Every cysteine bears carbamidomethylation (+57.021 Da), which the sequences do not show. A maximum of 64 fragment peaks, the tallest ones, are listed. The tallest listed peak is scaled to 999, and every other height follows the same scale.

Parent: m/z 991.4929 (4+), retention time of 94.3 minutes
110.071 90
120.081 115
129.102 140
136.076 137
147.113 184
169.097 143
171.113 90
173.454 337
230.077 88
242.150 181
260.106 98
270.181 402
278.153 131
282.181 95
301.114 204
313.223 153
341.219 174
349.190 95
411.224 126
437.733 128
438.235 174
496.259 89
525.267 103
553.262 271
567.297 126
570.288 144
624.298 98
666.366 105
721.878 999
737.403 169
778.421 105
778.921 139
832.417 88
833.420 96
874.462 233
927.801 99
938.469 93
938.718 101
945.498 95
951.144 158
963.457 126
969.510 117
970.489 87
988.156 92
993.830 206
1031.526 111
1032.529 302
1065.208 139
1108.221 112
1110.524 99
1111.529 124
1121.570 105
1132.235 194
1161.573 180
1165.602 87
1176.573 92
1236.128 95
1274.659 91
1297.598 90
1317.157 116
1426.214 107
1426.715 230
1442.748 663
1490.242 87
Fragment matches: 147.113 y1; 278.153 y2; 349.190 y3; 496.259 y4; 567.297 y5; 666.366 y6; 737.403 y7; 874.462 y8; 437.733 y8 2+; 945.498 y9; 1032.529 y10; 1161.573 y11; 1274.659 y12; 1442.748 y14; 721.878 y14 2+; 778.421 y15 2+; 1121.570 y21 2+; 1317.157 y24 2+; 1426.214 y26 2+; 951.144 y26 3+; 1490.242 y27 2+; 993.830 y27 3+; 1031.526 y28 3+; 1065.208 y29 3+; 1108.221 y30 3+; 270.181 b3; 341.219 b4; 570.288 b6; 438.235 b5-NH3; 553.262 b6-NH3; 624.298 b7-NH3; 1110.524 b20-H2O 2+; 129.102 a2; 313.223 a4; 169.097 PA internal; 171.113 GI internal; 230.077 ND internal; 242.150 IQ internal; 282.181 IPA internal; 301.114 AND internal; 411.224 PALE internal; 110.071 imm(H); 120.081 imm(F); 136.076 imm(Y); 778.921 y15 2+ isotope; 1426.715 y26 2+ isotope
Assignment: VGIANDAETIQAFYDLSHYEGIIPALESAHAVAFAMK
Probability: 99%
Elemental formula: C180H272N44O55S
Calculated mass: 3961.9560 Da
Explained intensity: 79%
Backbone bonds with an ion: 24 of 36
Source protein: Tryptophan synthase beta chain (trpB2, A0AA86APW8)
Species: Sulfurospirillum multivorans

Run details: The study covers Sulfurospirillum multivorans and Sulfurospirillum cavolei NBRC 109482. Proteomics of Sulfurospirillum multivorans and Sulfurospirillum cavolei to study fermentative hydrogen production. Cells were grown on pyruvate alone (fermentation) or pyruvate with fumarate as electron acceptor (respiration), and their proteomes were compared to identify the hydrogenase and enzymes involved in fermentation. Experimental condition: material: cells; extract: crude extract, short SDS gel cleanup. The enzyme used for digestion was trypsin. Acquisition details: instrument Orbitrap Fusion, fragmentation HCD.